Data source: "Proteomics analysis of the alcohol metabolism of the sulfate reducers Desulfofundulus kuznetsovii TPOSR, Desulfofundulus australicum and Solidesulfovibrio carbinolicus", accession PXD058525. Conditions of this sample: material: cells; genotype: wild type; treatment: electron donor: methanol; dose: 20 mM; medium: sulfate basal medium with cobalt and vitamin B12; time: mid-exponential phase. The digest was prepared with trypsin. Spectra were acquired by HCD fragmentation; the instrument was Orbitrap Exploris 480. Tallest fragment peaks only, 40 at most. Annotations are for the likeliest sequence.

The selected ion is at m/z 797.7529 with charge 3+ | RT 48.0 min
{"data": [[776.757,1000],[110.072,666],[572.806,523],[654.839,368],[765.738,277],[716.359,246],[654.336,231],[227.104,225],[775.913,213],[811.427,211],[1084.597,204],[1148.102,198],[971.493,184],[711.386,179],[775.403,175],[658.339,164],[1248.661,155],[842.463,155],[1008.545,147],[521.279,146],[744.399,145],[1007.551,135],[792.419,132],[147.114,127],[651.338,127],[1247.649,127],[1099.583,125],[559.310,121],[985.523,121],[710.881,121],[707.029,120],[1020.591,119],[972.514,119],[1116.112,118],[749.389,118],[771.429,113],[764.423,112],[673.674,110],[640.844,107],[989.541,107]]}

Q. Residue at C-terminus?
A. K, lysine.

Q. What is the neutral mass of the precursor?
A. Using (m/z − 1.00728) × 3, the mass is 2390.237 Da.

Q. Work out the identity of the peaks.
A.
mz,ion
110.072,H immonium
147.114,y1
227.104,internal PE
521.279,y4
572.806,b11(2+)
651.338,b6
654.336,b12(2+)
654.839,b12(2+)+i
658.339,y5
710.881,b13(2+)
711.386,b13(2+)+i
764.423,b7
771.429,y6
775.403,b14(2+)
842.463,y7
971.493,y8
989.541,b10-18
1007.551,b10
1020.591,y9-64
1084.597,y9
1247.649,y10
1248.661,y10+i

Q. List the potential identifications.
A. PPEVDLIATAHYLEALHM[Oxidation]QVK [secure]

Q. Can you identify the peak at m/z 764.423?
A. m/z 764.423 = b7; the first 7 residues (PPEVDLI), charge 1+.